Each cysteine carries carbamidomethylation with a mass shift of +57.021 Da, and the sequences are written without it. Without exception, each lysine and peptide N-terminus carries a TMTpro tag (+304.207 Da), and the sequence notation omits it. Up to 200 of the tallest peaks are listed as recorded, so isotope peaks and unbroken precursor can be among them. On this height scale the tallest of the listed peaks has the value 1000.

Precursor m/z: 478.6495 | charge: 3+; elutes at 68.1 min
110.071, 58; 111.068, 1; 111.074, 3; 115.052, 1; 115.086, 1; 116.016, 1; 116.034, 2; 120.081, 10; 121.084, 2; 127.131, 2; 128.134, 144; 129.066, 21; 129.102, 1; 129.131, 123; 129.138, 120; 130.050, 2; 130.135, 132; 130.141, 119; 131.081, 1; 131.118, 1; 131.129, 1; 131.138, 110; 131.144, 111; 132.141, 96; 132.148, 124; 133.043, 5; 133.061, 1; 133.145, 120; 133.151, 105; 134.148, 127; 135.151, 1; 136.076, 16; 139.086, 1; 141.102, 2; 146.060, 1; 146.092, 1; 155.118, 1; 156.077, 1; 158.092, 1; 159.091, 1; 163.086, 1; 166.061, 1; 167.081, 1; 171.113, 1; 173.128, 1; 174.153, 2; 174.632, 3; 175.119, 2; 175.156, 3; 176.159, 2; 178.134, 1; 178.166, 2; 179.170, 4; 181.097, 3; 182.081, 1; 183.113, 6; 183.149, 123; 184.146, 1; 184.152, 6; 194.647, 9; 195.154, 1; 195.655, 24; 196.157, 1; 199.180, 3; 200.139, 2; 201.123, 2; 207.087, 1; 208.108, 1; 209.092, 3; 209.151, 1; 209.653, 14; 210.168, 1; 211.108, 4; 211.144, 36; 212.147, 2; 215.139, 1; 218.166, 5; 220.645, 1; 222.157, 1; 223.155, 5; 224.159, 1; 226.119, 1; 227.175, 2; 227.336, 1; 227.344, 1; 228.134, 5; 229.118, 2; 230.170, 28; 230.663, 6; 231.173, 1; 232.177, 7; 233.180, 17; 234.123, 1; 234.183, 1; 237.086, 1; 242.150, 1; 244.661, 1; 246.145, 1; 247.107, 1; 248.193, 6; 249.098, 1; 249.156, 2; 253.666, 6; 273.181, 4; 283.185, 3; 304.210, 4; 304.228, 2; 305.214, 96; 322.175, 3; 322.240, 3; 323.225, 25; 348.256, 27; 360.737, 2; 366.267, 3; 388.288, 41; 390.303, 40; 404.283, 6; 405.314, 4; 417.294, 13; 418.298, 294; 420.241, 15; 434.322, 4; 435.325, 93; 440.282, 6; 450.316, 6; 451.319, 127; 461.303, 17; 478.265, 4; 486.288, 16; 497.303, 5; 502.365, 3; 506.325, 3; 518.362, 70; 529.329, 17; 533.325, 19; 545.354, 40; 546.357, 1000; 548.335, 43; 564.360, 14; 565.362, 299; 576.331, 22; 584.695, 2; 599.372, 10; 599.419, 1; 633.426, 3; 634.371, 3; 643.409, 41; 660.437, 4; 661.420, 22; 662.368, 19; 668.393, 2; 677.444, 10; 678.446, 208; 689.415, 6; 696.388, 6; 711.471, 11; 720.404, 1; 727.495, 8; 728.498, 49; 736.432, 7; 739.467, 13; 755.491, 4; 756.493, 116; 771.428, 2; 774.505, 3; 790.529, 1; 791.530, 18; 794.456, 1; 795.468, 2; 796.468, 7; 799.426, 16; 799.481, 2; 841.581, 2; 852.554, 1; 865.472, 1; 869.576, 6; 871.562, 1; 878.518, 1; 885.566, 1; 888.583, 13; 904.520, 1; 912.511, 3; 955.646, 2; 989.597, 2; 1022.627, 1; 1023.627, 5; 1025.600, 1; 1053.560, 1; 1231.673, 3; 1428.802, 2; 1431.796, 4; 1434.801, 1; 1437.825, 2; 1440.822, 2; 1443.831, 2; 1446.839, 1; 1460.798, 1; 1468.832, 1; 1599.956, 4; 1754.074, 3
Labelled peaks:
y1 451.32
y2 565.36
y2++ 283.19
y3 678.45
y4 791.53
y5 888.58
b1 418.30
b2 546.36
b3 643.41
b4 756.49
b5 869.58
y2-NH3 548.34
y3-H2O 660.44
y3-NH3 661.42
y4-NH3 774.51
y5-NH3 871.56
b2-NH3 529.33
b4-NH3 739.47
b5-NH3 852.55
a1 390.30
a2 518.36
a4 728.50
a5 841.58
internal-PL-CO 183.15
internal-LL-CO 199.18
internal-LN-CO 200.14
internal-PL 211.14
internal-QP 226.12
internal-LL 227.18
internal-LN 228.13
tag ion 305.21
reporter ion 127.13
reporter ion 128.13
reporter ion 129.13
reporter ion 129.14
reporter ion 130.14
reporter ion 130.14
reporter ion 131.14
reporter ion 131.14
reporter ion 132.14
reporter ion 132.15
reporter ion 133.15
reporter ion 133.15
reporter ion 134.15
reporter ion 135.15
internal-PL-CO M+1 184.15
internal-PL M+1 212.15
Candidates: {"LQPLLNK": "high"}
Formula: C54[13C]14H118N12[15N]4O16
Mass error: +0.3 ppm
Intensity explained: 82%
Bond coverage: 6 of 6
Source protein: Neurofibromin (Nf1, P97526)
Residues: 2282-2288
Taxon: Rattus norvegicus
Observed mass: 1432.927 Da

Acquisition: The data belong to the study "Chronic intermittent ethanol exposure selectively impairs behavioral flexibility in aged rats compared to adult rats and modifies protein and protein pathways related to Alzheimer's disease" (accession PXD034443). The sample material stems from Rattus norvegicus. Experimental condition: material: hippocampus; time: aged (70 weeks old at start); tmt mix: ethanol gavage and water gavage rats; fraction: 21. For digestion, trypsin was used. These spectra were measured on Q Exactive HF.